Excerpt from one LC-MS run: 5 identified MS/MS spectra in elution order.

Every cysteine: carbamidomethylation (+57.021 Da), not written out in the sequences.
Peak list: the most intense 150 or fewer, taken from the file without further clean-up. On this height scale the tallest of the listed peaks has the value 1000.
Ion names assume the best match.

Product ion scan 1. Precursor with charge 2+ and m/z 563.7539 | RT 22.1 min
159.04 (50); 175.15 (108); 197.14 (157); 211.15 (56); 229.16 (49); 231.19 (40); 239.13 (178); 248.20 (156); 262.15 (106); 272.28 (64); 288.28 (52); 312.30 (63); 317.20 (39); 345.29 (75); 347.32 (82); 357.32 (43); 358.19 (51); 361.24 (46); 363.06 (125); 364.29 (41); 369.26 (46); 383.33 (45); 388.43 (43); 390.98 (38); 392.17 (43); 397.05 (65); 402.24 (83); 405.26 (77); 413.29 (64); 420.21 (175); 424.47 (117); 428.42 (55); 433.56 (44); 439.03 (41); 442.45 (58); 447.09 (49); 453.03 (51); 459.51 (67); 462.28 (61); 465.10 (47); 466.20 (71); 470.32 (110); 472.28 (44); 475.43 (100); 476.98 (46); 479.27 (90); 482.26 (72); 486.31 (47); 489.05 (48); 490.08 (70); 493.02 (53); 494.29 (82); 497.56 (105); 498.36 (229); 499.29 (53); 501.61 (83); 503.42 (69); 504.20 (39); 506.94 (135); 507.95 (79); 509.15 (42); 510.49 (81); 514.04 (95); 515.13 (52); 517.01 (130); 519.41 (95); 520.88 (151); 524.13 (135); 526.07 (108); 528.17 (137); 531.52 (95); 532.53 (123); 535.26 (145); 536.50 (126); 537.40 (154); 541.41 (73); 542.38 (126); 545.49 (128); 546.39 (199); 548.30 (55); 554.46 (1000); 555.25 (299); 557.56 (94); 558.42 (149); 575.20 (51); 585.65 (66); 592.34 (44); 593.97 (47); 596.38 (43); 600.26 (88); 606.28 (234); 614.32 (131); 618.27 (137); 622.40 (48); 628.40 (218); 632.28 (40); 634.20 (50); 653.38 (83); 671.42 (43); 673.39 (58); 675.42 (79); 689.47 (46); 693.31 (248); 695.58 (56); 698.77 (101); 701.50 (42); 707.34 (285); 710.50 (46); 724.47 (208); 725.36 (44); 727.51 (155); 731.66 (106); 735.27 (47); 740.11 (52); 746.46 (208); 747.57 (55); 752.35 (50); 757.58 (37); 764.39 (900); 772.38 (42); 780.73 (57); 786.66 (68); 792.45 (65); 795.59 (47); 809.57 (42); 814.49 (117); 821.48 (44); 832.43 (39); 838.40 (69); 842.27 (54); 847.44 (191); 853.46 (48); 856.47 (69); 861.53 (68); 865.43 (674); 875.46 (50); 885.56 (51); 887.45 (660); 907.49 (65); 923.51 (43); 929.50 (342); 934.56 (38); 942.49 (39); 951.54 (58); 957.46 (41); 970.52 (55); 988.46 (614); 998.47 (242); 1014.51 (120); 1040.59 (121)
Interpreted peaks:
- 248.20: y(2)+ +TK
- 535.26: y(5)+ +DGD
- 606.28: y(6)+ +A
- 764.39: y(8)+ +GT
- 865.43: y(9)+ +T
- 506.94: y(10)++ +F
- 262.15: b(3)+ +GGF
- 592.34: b(7)+
- 231.19: y(2)-NH3+
- 847.44: y(9)-H2O+
- 392.17: a(5)+
- 363.06: b(4)+ or y(3)+
- 402.24: b(5)-H2O+ or y(4)-H2O+
- 420.21: y(4)+ or b(5)+
- 707.34: y(7)+ or b(8)+
- 554.46: precursor-H2O++
Peptide call: GGFTGTADGDTK 99%

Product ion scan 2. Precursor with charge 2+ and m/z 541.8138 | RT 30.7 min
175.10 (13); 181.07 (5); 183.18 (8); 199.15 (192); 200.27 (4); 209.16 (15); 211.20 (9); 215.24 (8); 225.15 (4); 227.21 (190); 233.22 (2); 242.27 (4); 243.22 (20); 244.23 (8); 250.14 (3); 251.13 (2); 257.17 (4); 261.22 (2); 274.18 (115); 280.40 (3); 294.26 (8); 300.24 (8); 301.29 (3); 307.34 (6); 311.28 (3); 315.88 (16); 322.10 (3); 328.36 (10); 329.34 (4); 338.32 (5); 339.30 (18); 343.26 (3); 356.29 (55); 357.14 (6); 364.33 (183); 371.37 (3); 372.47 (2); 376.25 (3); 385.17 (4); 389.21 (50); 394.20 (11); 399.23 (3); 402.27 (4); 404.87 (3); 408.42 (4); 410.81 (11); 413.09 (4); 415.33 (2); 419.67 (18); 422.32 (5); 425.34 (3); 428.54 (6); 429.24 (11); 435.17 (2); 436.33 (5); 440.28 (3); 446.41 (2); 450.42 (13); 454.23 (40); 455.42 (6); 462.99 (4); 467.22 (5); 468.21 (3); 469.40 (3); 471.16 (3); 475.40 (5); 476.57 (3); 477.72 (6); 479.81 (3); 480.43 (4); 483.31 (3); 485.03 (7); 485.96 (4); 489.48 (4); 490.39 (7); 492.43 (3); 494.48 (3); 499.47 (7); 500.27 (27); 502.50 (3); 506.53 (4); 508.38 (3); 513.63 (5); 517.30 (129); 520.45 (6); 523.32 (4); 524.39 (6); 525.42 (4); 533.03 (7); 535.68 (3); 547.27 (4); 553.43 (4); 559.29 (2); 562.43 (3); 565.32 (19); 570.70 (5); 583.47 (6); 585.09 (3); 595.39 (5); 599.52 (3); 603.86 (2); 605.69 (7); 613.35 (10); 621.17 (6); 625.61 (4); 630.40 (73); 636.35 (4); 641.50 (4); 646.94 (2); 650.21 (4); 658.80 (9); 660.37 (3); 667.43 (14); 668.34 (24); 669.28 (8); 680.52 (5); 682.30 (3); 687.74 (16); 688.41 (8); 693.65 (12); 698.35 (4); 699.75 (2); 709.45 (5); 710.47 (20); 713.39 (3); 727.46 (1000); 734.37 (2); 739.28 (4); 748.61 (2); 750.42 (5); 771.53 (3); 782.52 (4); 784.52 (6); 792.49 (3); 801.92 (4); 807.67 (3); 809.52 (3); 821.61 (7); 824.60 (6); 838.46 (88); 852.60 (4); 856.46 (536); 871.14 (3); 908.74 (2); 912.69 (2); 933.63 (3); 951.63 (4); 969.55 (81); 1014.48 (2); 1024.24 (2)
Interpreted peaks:
- 274.18: y(2)+ +VR
- 389.21: y(3)+ +D
- 517.30: y(4)+ +Q
- 630.40: y(5)+ +I
- 727.46: y(6)+ +P
- 364.33: y(6)++
- 856.46: y(7)+ +E
- 969.55: y(8)+ +L
- 227.21: b(2)+ +LL
- 356.29: b(3)+ +E
- 500.27: y(4)-NH3+
- 710.47: y(6)-NH3+
- 838.46: y(7)-H2O+
- 199.15: a(2)+
- 357.14: b(3)+ isotope
Peptide call: LLEPIQDVR 99%

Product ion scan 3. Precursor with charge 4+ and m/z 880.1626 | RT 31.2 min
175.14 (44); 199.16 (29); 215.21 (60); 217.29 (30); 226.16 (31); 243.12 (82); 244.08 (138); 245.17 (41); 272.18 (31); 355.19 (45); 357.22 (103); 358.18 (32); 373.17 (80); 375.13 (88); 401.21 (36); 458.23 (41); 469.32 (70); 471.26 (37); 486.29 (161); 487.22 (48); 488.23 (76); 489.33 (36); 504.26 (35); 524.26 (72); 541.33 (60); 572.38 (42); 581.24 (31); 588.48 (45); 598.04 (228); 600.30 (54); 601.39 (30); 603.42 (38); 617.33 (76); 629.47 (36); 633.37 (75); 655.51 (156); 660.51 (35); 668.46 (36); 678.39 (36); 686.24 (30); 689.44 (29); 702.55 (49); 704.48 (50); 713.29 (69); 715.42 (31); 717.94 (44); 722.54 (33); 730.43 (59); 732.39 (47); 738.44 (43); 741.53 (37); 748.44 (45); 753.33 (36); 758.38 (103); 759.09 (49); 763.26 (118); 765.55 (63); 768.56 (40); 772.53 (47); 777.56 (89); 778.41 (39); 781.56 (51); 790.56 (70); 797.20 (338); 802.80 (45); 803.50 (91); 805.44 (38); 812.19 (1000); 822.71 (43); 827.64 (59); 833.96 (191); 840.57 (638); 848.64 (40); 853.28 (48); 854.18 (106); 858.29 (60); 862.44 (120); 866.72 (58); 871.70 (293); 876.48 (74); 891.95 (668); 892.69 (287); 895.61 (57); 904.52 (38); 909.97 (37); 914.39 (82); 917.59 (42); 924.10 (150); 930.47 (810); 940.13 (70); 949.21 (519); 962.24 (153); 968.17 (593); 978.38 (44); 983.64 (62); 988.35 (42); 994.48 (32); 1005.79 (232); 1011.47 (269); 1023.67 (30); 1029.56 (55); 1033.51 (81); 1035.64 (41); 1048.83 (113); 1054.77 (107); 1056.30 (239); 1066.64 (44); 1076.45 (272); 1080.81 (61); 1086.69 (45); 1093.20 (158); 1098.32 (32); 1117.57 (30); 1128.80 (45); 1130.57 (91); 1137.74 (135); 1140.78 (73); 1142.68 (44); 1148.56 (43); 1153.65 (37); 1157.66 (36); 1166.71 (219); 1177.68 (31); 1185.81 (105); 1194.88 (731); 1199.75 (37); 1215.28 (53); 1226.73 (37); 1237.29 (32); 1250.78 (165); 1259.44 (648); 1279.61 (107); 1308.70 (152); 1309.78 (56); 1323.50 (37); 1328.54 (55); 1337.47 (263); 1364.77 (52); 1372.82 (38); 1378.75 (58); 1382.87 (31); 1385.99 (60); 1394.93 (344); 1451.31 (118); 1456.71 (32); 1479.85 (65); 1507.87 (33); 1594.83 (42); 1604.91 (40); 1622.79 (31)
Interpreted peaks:
- 175.14: y(1)+ +R
- 765.55: y(6)+
- 1066.64: y(9)+ +TTV
- 598.04: y(10)++ +Q
- 655.51: y(11)++ +D
- 1622.79: y(14)+ +PTD
- 812.19: y(14)++
- 949.21: y(16)++ +HH
- 1056.30: y(18)++ +TI
- 1137.74: y(19)++ +Y
- 1194.88: y(21)++ +GG
- 797.20: y(21)+++
- 1259.44: y(22)++ +E
- 1308.70: y(23)++ +V
- 1337.47: y(24)++ +G
- 891.95: y(24)+++
- 1394.93: y(25)++ +D
- 930.47: y(25)+++
- 1451.31: y(26)++ +L
- 968.17: y(26)+++
- 1054.77: y(28)+++ +EM
- 243.12: b(2)+ +IE
- 357.22: b(3)+ +N
- 486.29: b(4)+ +E
- 617.33: b(5)+ +M
- 730.43: b(6)+ +L
- 1130.57: b(10)+
- 1185.81: y(21)-H2O++
- 215.21: a(2)+
- 1005.79: y(17)++ or y(27)-H2O+++
- 358.18: b(3)+ isotope
- 487.22: b(4)+ isotope
Peptide call: IENEMLDGVEGGYTIHHPTDDQTTVFEASRR 99%

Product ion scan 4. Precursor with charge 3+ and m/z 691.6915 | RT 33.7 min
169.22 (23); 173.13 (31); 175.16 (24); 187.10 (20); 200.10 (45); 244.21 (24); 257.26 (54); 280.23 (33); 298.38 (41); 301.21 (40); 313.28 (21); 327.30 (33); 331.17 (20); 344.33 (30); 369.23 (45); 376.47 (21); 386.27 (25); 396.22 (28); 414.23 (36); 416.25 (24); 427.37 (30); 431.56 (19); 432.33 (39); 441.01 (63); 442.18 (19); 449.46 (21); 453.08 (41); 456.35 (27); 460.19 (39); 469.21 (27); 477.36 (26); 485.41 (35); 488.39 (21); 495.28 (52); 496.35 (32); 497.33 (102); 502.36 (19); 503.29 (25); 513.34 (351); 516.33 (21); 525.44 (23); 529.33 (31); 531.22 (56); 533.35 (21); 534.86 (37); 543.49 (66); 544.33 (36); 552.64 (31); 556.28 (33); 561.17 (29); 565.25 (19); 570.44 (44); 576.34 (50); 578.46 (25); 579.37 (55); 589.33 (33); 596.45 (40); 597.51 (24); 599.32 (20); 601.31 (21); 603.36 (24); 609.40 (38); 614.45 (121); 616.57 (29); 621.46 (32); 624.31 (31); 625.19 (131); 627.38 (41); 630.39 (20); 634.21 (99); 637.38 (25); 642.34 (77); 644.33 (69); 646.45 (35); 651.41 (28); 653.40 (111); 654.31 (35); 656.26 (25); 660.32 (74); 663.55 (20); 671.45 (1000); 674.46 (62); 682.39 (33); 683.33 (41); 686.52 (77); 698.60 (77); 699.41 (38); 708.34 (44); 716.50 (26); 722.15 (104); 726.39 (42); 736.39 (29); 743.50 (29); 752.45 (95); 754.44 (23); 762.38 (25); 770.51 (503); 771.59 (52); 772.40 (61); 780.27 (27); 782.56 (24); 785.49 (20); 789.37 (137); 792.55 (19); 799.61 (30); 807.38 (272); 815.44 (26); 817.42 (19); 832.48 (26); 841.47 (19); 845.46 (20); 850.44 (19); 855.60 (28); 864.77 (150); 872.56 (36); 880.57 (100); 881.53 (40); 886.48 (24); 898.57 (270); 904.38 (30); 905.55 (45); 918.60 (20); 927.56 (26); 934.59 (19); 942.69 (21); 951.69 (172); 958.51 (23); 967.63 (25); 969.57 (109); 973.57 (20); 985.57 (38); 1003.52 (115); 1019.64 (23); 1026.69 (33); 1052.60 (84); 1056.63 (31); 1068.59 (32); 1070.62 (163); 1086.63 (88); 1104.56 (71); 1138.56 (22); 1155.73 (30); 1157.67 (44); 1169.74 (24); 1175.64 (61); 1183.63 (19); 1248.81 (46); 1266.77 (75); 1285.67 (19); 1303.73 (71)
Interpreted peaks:
- 175.16: y(1)+ +R
- 416.25: y(4)+ +AAV
- 513.34: y(5)+ +P
- 614.45: y(6)+ +T
- 671.45: y(7)+ +G
- 770.51: y(8)+ +V
- 898.57: y(9)+ +Q
- 969.57: y(10)+ +A
- 1070.62: y(11)+ +T
- 1169.74: y(12)+ +V
- 1266.77: y(13)+ +P
- 634.21: y(13)++
- 187.10: b(2)+ +AD
- 244.21: b(3)+ +G
- 331.17: b(4)+ +S
- 531.22: b(6)+ +TV
- 660.32: b(7)+ +E
- 807.38: b(8)+ +F
- 904.38: b(9)+ +P
- 1003.52: b(10)+ +V
- 1104.56: b(11)+ +T
- 1175.64: b(12)+ +A
- 1303.73: b(13)+ +Q
- 864.77: b(18)++
- 653.40: y(7)-H2O+
- 752.45: y(8)-H2O+
- 880.57: y(9)-H2O+
- 1052.60: y(11)-H2O+
- 625.19: y(13)-H2O++
- 414.23: b(5)-H2O+
- 642.34: b(7)-H2O+
- 789.37: b(8)-H2O+
- 886.48: b(9)-H2O+
- 1086.63: b(11)-H2O+
- 654.31: y(7)-H2O+ isotope
- 771.59: y(8)+ isotope
Peptide call: ADGSTVEFPVTAQVGTPAAVR 99%

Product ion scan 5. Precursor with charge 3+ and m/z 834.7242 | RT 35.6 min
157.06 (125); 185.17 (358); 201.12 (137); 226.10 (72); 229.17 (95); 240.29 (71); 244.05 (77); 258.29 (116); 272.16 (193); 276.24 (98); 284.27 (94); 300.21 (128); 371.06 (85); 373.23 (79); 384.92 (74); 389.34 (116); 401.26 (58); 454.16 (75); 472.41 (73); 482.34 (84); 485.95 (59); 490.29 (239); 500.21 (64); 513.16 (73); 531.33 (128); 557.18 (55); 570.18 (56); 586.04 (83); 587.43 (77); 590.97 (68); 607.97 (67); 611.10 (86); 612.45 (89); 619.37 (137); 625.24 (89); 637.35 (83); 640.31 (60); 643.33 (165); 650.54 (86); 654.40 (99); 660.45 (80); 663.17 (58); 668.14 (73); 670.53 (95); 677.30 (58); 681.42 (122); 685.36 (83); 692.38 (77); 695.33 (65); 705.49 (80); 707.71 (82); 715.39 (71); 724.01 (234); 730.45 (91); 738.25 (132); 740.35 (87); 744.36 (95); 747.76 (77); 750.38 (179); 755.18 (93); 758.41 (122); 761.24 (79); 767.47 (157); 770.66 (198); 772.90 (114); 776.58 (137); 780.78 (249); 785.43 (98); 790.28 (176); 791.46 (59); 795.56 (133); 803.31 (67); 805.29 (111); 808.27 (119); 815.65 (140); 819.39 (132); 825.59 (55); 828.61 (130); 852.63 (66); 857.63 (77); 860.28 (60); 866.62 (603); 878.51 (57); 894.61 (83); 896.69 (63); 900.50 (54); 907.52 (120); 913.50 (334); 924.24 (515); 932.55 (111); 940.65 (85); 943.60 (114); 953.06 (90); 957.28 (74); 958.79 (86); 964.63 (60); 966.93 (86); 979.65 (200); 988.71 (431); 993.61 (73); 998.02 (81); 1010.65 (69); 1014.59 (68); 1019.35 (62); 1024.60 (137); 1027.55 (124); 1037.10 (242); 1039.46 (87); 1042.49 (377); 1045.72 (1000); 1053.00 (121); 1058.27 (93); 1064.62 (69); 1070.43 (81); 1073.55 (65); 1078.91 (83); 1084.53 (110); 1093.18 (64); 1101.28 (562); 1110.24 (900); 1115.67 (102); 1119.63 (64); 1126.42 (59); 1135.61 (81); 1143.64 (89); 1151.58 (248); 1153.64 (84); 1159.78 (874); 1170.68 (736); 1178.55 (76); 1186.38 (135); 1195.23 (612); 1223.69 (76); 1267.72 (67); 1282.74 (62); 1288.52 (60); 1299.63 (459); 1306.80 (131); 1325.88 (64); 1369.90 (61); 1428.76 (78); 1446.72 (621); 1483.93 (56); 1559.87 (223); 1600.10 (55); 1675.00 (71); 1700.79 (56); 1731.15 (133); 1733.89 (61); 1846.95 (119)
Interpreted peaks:
- 276.24: y(2)+ +EK
- 389.34: y(3)+ +L
- 490.29: y(4)+ +T
- 619.37: y(5)+ +E
- 750.38: y(6)+ +M
- 913.50: y(7)+ +Y
- 1042.49: y(8)+ +E
- 1170.68: y(9)+ +K
- 586.04: y(9)++
- 1299.63: y(10)+ +E
- 650.54: y(10)++
- 1446.72: y(11)+ +F
- 724.01: y(11)++
- 1559.87: y(12)+ +I
- 866.62: y(14)++ +GD
- 1846.95: y(15)+ +D
- 924.24: y(15)++
- 988.71: y(16)++ +E
- 1045.72: y(17)++ +N
- 1110.24: y(18)++ +E
- 1159.78: y(19)++ +V
- 1195.23: y(20)++ +A
- 185.17: b(2)+ +IA
- 284.27: b(3)+ +V
- 795.56: b(14)++
- 1178.55: b(20)++
- 979.65: y(16)-H2O++
- 998.02: b(17)-H2O++
Peptide call: IAVENEDGDIFEKEYMETLEK 99%

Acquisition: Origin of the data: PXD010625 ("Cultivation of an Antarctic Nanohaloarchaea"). Experimental condition: run type: fraction series; organism: Candidatus Nanohaloarchaeum antarcticus with Halorubrum lacusprofundi (enrichment co-culture); material: cells (whole cell protein extract); extract: SDS-PAGE gel slice, in-gel trypsin digest; fraction: gel slice 95-175 kDa. Protein cleavage by trypsin. Run on Orbitrap Fusion Lumos. Fragment tolerance: 0.5 m/z.